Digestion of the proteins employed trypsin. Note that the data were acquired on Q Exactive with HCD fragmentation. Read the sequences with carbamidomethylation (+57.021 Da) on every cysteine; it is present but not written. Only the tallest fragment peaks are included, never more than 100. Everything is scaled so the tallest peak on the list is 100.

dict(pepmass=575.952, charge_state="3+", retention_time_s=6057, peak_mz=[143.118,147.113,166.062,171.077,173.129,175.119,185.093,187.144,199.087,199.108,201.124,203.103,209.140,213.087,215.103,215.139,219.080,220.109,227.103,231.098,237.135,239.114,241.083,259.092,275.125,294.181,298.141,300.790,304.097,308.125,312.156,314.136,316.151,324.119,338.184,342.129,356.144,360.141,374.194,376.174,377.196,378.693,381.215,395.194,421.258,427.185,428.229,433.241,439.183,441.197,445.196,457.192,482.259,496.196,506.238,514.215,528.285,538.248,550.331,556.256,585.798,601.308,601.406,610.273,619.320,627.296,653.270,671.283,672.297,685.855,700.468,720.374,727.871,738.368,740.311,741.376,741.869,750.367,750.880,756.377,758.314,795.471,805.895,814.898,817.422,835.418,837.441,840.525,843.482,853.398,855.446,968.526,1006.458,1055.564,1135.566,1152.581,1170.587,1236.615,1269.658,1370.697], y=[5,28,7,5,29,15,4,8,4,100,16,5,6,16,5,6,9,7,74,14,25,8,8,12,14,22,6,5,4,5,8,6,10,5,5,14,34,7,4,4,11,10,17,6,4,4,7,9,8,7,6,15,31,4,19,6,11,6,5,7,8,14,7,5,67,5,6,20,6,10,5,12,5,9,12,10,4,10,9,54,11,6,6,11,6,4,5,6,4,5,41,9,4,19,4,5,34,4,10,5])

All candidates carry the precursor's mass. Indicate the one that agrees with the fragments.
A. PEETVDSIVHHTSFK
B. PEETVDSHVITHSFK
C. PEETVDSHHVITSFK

Choice A (PEETVDSIVHHTSFK). How many b and y ions does each candidate match? 24 for A, 20 for B and 20 for C.

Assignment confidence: 99%
Peak assignments:
147.113 y1
294.181 y2
381.215 y3
482.259 y4
619.320 y5
756.377 y6
378.693 y6++
855.446 y7
428.229 y7++
968.526 y8
1055.564 y9
528.285 y9++
1170.587 y10
585.798 y10++
1269.658 y11
1370.697 y12
685.855 y12++
814.898 y14++
227.103 b2
356.144 b3
457.192 b4
556.256 b5
671.283 b6
758.314 b7
601.308 y5-H2O
738.368 y6-H2O
837.441 y7-H2O
1152.581 y10-H2O
741.376 y13-H2O++
741.869 y13-NH3++
805.895 y14-H2O++
439.183 b4-H2O
538.248 b5-H2O
653.270 b6-H2O
740.311 b7-H2O
853.398 b8-H2O
199.108 a2
173.129 internal-TV-CO
201.124 internal-TV
203.103 internal-ET-CO
209.140 internal-VH-CO
213.087 internal-ET-H2O
215.103 internal-VD
231.098 internal-ET
237.135 internal-VH
239.114 internal-HT
241.083 internal-EE-H2O
259.092 internal-EE
275.125 internal-HH
298.141 internal-TVD-H2O
316.151 internal-TVD
342.129 internal-EET-H2O
360.141 internal-EET
374.194 internal-VHH
376.174 internal-HHT